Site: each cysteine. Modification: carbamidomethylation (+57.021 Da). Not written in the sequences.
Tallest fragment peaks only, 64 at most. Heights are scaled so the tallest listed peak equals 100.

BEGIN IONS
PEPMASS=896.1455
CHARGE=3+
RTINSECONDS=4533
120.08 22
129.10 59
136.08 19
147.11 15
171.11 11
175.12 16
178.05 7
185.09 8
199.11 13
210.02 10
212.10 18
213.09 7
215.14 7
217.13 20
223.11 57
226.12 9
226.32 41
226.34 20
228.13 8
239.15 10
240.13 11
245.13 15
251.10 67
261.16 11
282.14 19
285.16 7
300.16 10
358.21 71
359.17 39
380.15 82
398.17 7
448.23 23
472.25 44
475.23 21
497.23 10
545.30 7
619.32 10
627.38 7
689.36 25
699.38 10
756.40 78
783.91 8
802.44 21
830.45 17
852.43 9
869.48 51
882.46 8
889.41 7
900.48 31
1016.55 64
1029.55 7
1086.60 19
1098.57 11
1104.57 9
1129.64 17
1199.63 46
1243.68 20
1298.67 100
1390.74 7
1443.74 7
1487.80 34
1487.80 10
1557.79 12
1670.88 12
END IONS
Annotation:
* 147.11 = y1 +K
* 261.16 = y2 +N
* 358.21 = y3 +P
* 472.25 = y4 +N
* 699.38 = y6 +NL
* 756.40 = y7 +G
* 869.48 = y8 +I
* 1016.55 = y9 +F
* 1129.64 = y10 +L
* 1243.68 = y11 +N
* 1390.74 = y12 +F
* 1487.80 = y13 +P
* 627.38 = b5
* 900.48 = b8 +GSE
* 1098.57 = b10 +PT
* 1199.63 = b11 +T
* 1443.74 = b13 +PF
* 1557.79 = b14 +N
* 1670.88 = b15 +L
* 129.10 = y1-H2O
* 239.15 = b2-H2O
* 240.13 = b2-NH3
* 120.08 = b2-H2O^2+
* 282.14 = int IEG-H2O
* 285.16 = int IGN
* 300.16 = int IEG
* 359.17 = int PFN
* 619.32 = int PFNLF
Hits: {"KQKIEGSEPTTPFNLFIGNLNPNK": 0.99}
PTMs: none; Elemental formula: C121H192N32O37; Backbone bonds with an ion: 15 of 23; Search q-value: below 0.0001; Observed mass: 2685.415 Da

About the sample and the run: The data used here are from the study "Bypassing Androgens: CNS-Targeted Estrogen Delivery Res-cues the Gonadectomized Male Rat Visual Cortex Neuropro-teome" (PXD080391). The analysed material came from Rattus norvegicus. The sample: strain: Brown Norway; material: visual cortex. The digest was prepared with trypsin. The measurements were made on Orbitrap Exploris 480.